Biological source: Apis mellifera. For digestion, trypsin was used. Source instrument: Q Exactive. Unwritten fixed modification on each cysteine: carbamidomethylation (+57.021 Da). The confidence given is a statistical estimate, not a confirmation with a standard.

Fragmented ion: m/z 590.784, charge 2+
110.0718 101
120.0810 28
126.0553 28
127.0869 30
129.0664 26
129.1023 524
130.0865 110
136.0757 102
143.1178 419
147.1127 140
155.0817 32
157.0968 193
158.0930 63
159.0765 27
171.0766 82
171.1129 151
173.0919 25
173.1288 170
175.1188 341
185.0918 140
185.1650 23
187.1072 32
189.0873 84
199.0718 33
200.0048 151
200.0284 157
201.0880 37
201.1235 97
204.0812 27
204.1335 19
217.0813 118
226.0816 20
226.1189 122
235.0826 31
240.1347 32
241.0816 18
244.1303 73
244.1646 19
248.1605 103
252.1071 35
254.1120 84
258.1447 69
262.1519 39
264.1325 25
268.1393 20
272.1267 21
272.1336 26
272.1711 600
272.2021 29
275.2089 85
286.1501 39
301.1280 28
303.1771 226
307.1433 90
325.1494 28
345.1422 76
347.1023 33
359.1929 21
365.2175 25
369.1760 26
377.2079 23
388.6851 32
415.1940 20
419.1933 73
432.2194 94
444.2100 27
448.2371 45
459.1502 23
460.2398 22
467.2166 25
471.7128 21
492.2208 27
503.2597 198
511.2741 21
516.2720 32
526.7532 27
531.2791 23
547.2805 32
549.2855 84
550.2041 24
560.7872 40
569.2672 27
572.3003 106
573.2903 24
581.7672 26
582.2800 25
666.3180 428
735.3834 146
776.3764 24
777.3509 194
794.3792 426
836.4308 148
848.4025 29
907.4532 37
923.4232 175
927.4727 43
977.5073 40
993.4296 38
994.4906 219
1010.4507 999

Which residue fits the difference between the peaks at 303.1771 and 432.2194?
Observed difference: 129.0423. Matching residue: glutamate (E). Residue mass: 129.0426.

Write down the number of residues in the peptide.
It has 10 residues.

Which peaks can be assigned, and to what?
175.1188 y1 +R | 303.1771 y2 +Q | 432.2194 y3 +E | 503.2597 y4 +A | 666.3180 y5 +Y | 794.3792 y6 +Q | 923.4232 y7 +E | 1010.4507 y8 +S | 171.1129 b2 +AV | 258.1447 b3 +S | 158.0930 y1-NH3 | 286.1501 y2-NH3 | 415.1940 y3-NH3 | 325.1494 y5-NH3^2 | 777.3509 y6-NH3 | 388.6851 y6-H2O^2 | 993.4296 y8-NH3 | 240.1347 b3-H2O | 369.1760 b4-H2O | 143.1178 a2 | 173.0919 int AE-CO | 187.1072 int VS | 189.0873 int SE-CO | 199.0718 int SE-H2O | 201.0880 int AE | 217.0813 int SE | 345.1422 int SEQ | 444.2100 int VSEQ | 136.0757 immonium Y

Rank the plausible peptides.
AVSEQYAEQR
Posterior probability: 99%

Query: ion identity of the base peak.
That peak, m/z 1010.4507, is y8: the last 8 residues (SEQYAEQR), charge 1+.